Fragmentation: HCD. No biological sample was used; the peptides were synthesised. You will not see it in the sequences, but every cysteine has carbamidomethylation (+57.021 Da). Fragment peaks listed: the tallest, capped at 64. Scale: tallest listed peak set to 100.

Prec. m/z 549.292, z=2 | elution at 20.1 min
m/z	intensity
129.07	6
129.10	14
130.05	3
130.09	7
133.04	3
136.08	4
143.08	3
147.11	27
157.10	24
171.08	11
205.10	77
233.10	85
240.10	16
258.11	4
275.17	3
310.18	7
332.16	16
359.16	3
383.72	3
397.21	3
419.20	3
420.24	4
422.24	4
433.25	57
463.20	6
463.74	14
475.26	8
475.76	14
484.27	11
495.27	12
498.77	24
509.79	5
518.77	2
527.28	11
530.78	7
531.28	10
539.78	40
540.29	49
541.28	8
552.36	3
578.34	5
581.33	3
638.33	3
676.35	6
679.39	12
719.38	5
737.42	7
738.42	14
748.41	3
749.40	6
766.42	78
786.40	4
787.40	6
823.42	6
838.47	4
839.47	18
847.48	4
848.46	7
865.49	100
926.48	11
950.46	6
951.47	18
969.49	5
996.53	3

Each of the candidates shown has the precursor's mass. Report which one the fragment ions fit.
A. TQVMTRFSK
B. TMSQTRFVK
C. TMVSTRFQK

TMVSTRFQK, option C. Matching b and y ions: 4 for A, 7 for B and 17 for C.

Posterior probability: 0.99
Marked peaks: 129.10 y1-18 | 130.09 y1-17 | 147.11 y1 | 205.10 a2 | 233.10 b2 | 275.17 y2 | 332.16 b3 | 383.72 y6(2+) | 419.20 b4 | 422.24 y3 | 433.25 y7(2+) | 498.77 y8(2+) | 540.29 precursor-18(2+) | 578.34 y4 | 676.35 b6 | 679.39 y5 | 748.41 y6-18 | 749.40 y6-17 | 766.42 y6 | 823.42 b7 | 847.48 y7-18 | 848.46 y7-17 | 865.49 y7 | 951.47 b8 | 996.53 y8